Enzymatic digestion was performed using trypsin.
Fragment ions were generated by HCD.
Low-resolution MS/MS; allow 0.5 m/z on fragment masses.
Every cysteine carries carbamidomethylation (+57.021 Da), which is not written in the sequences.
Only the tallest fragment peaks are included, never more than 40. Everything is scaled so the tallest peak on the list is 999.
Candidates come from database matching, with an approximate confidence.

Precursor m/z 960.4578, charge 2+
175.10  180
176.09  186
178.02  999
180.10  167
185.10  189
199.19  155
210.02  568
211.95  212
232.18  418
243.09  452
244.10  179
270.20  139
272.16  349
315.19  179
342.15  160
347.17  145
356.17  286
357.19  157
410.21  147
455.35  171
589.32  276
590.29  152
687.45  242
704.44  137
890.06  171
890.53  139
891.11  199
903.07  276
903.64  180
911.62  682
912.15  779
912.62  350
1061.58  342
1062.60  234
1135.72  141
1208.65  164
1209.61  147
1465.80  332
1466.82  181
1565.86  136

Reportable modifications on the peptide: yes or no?
No.

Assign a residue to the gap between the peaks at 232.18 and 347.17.
Difference 114.99, in line with aspartate (D) (residue mass 115.03).

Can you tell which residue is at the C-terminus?
R, arginine.

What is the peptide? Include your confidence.
GGQLVEQFTQQDLEDGR
ID confidence: secure, 99%
Next best: none

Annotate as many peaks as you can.
243.09 (b3), 232.18 (y2), 1061.58 (y9), 1465.80 (y12), 356.17 (b4), 589.32 (y5), 687.45 (y6-17), 1062.60 (y9 iso1), 1466.82 (y12 iso1), 175.10 (y1), 903.64 (y15(2+)), 455.35 (b5), 1208.65 (y10), 1209.61 (y10 iso1), 347.17 (y3), 704.44 (y6)

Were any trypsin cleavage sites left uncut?
The peptide contains none.

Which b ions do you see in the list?
b3, b4 and b5.

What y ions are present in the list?
y1, y2, y3, y5, y6, y9, y10, y12 and y15.